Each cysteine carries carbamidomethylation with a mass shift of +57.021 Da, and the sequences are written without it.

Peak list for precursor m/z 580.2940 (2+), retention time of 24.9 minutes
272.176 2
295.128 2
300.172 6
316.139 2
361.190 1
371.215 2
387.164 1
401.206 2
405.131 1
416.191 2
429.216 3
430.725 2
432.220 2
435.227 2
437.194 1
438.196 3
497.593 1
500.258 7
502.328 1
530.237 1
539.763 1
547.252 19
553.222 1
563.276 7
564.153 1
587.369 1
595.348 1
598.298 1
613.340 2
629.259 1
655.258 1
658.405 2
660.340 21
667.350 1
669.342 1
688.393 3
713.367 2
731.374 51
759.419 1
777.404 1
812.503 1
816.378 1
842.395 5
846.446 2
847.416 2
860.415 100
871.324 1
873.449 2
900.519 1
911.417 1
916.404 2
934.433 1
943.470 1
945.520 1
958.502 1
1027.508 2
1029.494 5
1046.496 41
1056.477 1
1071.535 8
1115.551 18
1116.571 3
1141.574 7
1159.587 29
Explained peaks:
361.190	y3
432.220	y4
547.252	y5
660.340	y6
731.374	y7
860.415	y8
1046.496	y9
300.172	b2
429.216	b3
500.258	b4
613.340	b5
713.367	y7-H2O
842.395	y8-H2O
272.176	a2
1159.587	precursor
Best hit: IWEALDAEGR (confidence 99%)
PTMs: none; Formula: C51H78N14O17; Explained intensity: 72%; Cleavages seen: 7 of 9; Neutral mass: 1158.573 Da; Stretches of unproven order: E8-R10

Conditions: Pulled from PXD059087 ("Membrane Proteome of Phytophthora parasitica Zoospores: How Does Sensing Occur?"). Material from Phytophthora nicotianae was analysed. Conditions of this sample: material: zoospore flagella membrane fraction; time: zoospore stage; medium: V8 liquid medium, then 2% water agar for 7 days, zoospores released in water; extract: membrane-enriched (Mem-PER), SDS-PAGE gel band in-gel tryptic digest. The peptides come from proteins digested with trypsin. Instrument for these spectra: timsTOF Pro.